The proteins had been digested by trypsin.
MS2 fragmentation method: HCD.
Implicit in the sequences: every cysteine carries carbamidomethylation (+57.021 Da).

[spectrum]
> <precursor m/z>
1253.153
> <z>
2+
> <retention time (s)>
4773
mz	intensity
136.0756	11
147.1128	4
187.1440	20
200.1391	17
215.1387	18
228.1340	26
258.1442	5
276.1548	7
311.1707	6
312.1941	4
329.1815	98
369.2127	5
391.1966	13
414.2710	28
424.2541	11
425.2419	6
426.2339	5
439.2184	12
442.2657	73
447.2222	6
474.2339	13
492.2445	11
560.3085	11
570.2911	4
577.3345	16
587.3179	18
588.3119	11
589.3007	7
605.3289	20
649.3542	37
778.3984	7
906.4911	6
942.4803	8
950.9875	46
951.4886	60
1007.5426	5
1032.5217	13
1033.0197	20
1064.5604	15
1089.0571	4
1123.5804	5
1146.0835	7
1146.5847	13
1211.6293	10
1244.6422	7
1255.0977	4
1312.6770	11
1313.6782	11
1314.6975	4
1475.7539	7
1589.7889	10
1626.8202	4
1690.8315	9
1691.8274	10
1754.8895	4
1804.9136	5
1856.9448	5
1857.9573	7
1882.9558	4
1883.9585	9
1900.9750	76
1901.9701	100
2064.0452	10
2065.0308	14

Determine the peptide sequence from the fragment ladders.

The precursor sits at m/z 1253.153 with charge 2+, so the neutral mass is 2504.291 Da.

The y series goes from the C-terminus, and its starting value is water plus a proton (19.018):
y1 147.1128: +128.0950 = K
y2 276.1548: +129.0420 = E
y3 439.2184: +163.0636 = Y
y5 649.3542: +210.1358 = tentatively L/I + P, order unknown
y6 778.3984: +129.0442 = E
y7 906.4911: +128.0927 = K
y8 1007.5426: +101.0515 = T
y9 1064.5604: +57.0178 = G
y10 1211.6293: +147.0689 = F
y11 1312.6770: +101.0477 = T
y12 1475.7539: +163.0769 = Y
y13 1589.7889: +114.0350 = N
y14 1690.8315: +101.0426 = T
y16 1900.9750: +210.1435 = tentatively L/I + P, order unknown
y17 2064.0452: +163.0702 = Y
From the last y ion to the whole peptide (MH+): 441.25 = an unassigned stretch

Here is the b series, read from the N-terminus and starting from a proton (1.007):
b2 215.1387: +214.1314 = tentatively L/I + T, order unknown
b3 329.1815: +114.0428 = N
b4 442.2657: +113.0842 = L/I
b5 605.3289: +163.0632 = Y
b ion 1856.9448: +1251.6159 = an unassigned stretch

That gives <214.1314>NLY<210.1435>TNYTFGTKE<210.1358>YEK; these steps do not settle the rest. Each L may be isoleucine.

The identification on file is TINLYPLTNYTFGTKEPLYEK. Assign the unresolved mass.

Gap 214.1314 -> TI (214.132)
Gap 210.1435 -> PL (210.137)
Gap 210.1358 -> PL (210.137)
The peptide's calculated mass is 2504.284 Da.

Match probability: 99%
Fragment ions: 147.1128 = y(1) | 276.1548 = y(2) | 439.2184 = y(3) | 649.3542 = y(5) | 778.3984 = y(6) | 906.4911 = y(7) | 1007.5426 = y(8) | 1064.5604 = y(9) | 1211.6293 = y(10) | 1312.6770 = y(11) | 1475.7539 = y(12) | 1589.7889 = y(13) | 1690.8315 = y(14) | 1900.9750 = y(16) | 950.9875 = y(16)²⁺ | 2064.0452 = y(17) | 1032.5217 = y(17)²⁺ | 1089.0571 = y(18)²⁺ | 1146.0835 = y(19)²⁺ | 215.1387 = b(2) | 329.1815 = b(3) | 442.2657 = b(4) | 605.3289 = b(5) | 1856.9448 = b(16) | 258.1442 = y(2)-H2O | 1882.9558 = y(16)-H2O | 942.4803 = y(16)-NH3²⁺ | 311.1707 = b(3)-H2O | 424.2541 = b(4)-H2O | 425.2419 = b(4)-NH3 | 587.3179 = b(5)-H2O | 187.1440 = a(2) | 414.2710 = a(4) | 577.3345 = a(5) | 1244.6422 = parent-NH3²⁺ | 200.1391 = int. IN-CO | 228.1340 = int. IN | 312.1941 = int. PLT | 391.1966 = int. NLY | 426.2339 = int. PLTN | 492.2445 = int. LTNY | 589.3007 = int. PLTNY | 136.0756 = Imm-Y | 951.4886 = y(16)²⁺ isotope | 1033.0197 = y(17)²⁺ isotope | 1146.5847 = y(19)²⁺ isotope | 1313.6782 = y(11) isotope | 1691.8274 = y(14) isotope | 1857.9573 = b(16) isotope | 1883.9585 = y(16)-H2O isotope | 1901.9701 = y(16) isotope